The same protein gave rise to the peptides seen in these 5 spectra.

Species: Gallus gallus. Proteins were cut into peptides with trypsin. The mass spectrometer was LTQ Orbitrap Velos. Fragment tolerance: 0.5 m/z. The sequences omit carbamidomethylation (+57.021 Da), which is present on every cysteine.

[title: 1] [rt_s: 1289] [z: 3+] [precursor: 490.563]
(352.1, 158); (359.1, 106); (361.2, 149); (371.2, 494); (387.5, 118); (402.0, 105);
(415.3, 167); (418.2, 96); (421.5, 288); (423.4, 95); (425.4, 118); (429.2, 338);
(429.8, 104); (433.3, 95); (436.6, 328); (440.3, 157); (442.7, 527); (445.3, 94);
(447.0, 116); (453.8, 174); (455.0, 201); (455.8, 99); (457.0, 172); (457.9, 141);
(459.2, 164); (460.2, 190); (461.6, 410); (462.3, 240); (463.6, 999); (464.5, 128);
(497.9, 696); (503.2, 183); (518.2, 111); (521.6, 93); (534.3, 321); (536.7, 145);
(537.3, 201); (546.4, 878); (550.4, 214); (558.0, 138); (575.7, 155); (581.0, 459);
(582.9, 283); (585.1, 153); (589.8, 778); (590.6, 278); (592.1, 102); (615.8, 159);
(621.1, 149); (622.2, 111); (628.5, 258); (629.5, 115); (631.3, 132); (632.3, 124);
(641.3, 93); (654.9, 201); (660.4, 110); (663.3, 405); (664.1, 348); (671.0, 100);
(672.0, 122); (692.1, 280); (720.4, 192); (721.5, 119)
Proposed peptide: SGM[+15.9949]SPHHWYPVR
Match probability: 0.99
Peak labels:
| m/z | ion |
|---|---|
| 371.2 | y(3) |
| 429.2 | y(6) 2+ |
| 442.7 | y(10) 3+ |
| 497.9 | y(7) 2+ |
| 534.3 | y(4) |
| 546.4 | y(8) 2+ |
| 550.4 | b(9) 2+ |
| 589.8 | y(9) 2+ |
| 663.3 | y(10) 2+ |
| 692.1 | y(11) 2+ |
| 720.4 | y(5) |

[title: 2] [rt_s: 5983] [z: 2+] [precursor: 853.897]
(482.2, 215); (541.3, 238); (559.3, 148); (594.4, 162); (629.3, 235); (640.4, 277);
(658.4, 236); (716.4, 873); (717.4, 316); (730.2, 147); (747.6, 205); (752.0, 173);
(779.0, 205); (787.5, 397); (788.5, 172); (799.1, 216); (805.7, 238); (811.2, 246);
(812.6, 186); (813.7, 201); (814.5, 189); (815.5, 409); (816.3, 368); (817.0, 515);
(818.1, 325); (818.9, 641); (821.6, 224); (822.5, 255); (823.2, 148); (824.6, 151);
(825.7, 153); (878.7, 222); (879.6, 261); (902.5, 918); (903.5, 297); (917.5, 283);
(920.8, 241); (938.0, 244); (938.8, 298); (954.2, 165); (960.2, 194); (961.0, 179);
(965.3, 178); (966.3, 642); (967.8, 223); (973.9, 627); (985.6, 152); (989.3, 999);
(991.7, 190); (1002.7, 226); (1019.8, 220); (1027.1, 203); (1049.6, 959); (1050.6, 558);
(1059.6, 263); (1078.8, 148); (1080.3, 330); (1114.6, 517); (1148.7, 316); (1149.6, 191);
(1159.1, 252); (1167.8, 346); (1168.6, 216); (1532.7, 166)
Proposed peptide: TIADSAVFSVSM[+15.9949]CFR
Match probability: 0.99
Peak labels:
| m/z | ion |
|---|---|
| 482.2 | y(3) |
| 541.3 | b(6)-H2O |
| 559.3 | b(6) |
| 629.3 | y(4) |
| 640.4 | b(7)-H2O |
| 658.4 | b(7) |
| 716.4 | y(5) |
| 717.4 | y(5) isotope |
| 787.5 | b(8)-H2O |
| 788.5 | b(8)-H2O isotope |
| 815.5 | y(6) |
| 902.5 | y(7) |
| 903.5 | y(7) isotope |
| 991.7 | b(10) |
| 1049.6 | y(8) |
| 1050.6 | y(8) isotope |
| 1078.8 | b(11) |
| 1148.7 | y(9) |
| 1149.6 | y(9) isotope |
| 1532.7 | b(14) |

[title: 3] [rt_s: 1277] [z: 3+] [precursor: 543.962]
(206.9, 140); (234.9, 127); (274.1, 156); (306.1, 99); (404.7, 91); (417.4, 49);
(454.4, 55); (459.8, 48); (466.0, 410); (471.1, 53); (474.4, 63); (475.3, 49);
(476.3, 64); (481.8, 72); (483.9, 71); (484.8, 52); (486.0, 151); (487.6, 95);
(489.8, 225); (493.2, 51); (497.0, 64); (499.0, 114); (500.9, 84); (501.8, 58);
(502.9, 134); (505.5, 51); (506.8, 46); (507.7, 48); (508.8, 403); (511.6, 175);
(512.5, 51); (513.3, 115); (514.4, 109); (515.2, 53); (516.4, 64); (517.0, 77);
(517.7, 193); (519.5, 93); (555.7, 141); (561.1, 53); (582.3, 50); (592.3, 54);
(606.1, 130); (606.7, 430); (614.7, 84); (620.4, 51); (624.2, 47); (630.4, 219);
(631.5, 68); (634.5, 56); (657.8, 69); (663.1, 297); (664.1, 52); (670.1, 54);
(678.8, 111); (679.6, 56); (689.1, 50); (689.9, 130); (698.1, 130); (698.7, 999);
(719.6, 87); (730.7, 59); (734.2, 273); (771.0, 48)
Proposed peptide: YAALTHNTKGVAEVR
Match probability: 0.99
Peak labels:
| m/z | ion |
|---|---|
| 206.9 | a(2) |
| 234.9 | b(2) |
| 274.1 | y(2) |
| 306.1 | b(3) |
| 404.7 | y(11) 3+ |
| 466.0 | y(13) 3+ |
| 474.4 | y(4) |
| 486.0 | b(14) 3+ |
| 487.6 | y(9) 2+ |
| 489.8 | y(14) 3+ |
| 500.9 | b(9) 2+ |
| 555.7 | y(10) 2+ |
| 606.7 | y(11) 2+ |
| 614.7 | b(12) 2+ |
| 630.4 | y(6) |
| 631.5 | y(6) isotope |
| 663.1 | y(12) 2+ |
| 678.8 | b(13) 2+ |
| 698.7 | y(13) 2+ |
| 719.6 | b(14)-H2O 2+ |
| 734.2 | y(14) 2+ |

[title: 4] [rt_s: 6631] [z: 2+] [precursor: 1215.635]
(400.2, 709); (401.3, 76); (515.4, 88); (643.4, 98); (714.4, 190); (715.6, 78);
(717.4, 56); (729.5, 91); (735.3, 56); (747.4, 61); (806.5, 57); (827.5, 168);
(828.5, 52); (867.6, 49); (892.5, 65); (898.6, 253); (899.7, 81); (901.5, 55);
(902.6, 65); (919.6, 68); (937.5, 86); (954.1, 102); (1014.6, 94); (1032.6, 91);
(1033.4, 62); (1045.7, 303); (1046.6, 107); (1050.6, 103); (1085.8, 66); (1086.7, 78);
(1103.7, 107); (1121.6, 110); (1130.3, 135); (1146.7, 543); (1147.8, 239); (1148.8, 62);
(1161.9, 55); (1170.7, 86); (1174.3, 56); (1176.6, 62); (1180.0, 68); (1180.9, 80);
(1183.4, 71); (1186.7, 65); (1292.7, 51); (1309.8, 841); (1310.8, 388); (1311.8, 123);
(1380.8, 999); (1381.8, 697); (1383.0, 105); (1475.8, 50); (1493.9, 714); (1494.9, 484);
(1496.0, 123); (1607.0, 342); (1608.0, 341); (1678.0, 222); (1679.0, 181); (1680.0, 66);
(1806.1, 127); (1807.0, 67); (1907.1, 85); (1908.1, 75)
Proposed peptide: ATSTYTQALLAYTFALAKDPQR
Match probability: 0.99
Peak labels:
| m/z | ion |
|---|---|
| 400.2 | y(3) |
| 401.3 | y(3) isotope |
| 515.4 | y(4) |
| 643.4 | y(5) |
| 714.4 | y(6) |
| 715.6 | y(6) isotope |
| 735.3 | b(7)-H2O |
| 747.4 | y(13) 2+ |
| 806.5 | b(8)-H2O |
| 827.5 | y(7) |
| 828.5 | y(7) isotope |
| 898.6 | y(8) |
| 899.7 | y(8) isotope |
| 919.6 | b(9)-H2O |
| 937.5 | b(9) |
| 954.1 | y(17) 2+ |
| 1032.6 | b(10)-H2O |
| 1045.7 | y(9) |
| 1046.6 | y(9) isotope |
| 1050.6 | b(10) |
| 1103.7 | b(11)-H2O |
| 1121.6 | b(11) |
| 1146.7 | y(10) |
| 1147.8 | y(10) isotope |
| 1292.7 | y(11)-NH3 |
| 1309.8 | y(11) |
| 1310.8 | y(11) isotope |
| 1380.8 | y(12) |
| 1381.8 | y(12) isotope |
| 1475.8 | y(13)-H2O |
| 1493.9 | y(13) |
| 1494.9 | y(13) isotope |
| 1607.0 | y(14) |
| 1608.0 | y(14) isotope |
| 1678.0 | y(15) |
| 1679.0 | y(15) isotope |
| 1806.1 | y(16) |
| 1807.0 | y(16) isotope |
| 1907.1 | y(17) |
| 1908.1 | y(17) isotope |

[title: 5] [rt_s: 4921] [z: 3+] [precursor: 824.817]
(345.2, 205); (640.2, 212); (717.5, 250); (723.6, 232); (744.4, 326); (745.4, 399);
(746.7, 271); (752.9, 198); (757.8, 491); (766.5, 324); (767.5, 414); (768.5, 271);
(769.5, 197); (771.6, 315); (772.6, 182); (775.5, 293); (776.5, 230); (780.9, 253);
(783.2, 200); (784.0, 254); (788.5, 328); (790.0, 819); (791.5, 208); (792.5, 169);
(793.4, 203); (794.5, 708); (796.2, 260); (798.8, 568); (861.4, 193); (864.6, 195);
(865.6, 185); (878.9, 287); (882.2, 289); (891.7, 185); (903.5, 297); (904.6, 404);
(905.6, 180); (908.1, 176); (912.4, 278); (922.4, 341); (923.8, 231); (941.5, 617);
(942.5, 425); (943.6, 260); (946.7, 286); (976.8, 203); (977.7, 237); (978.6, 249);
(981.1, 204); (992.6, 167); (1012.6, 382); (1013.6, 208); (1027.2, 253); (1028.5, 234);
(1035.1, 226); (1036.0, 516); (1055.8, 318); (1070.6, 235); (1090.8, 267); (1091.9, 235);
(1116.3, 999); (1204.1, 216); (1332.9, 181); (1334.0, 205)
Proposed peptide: LLLVRPEGVLIEKAHSSILCPK
Match probability: 0.99
Peak labels:
| m/z | ion |
|---|---|
| 717.5 | y(6) |
| 766.5 | b(14) 2+ |
| 878.9 | b(16) 2+ |
| 922.4 | b(17) 2+ |
| 941.5 | y(8) |
| 942.5 | y(8) isotope |
| 977.7 | b(9) |
| 978.6 | b(18) 2+ |
| 1012.6 | y(9) |
| 1013.6 | y(9) isotope |
| 1035.1 | b(19) 2+ |
| 1090.8 | b(10) |
| 1091.9 | b(10) isotope |
| 1332.9 | b(12) |

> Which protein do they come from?
Alpha-2-macroglobulin like 1 (A2ML1, A0A8V0ZQ48).

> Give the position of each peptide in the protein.
TIADSAVFSVSMCFR (124-138), LLLVRPEGVLIEKAHSSILCPK (474-495), ATSTYTQALLAYTFALAKDPQR (706-727), YAALTHNTKGVAEVR (826-840), SGMSPHHWYPVR (955-966).

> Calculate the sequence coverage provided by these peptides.
Together they cover 86 out of 1028 residues (8%).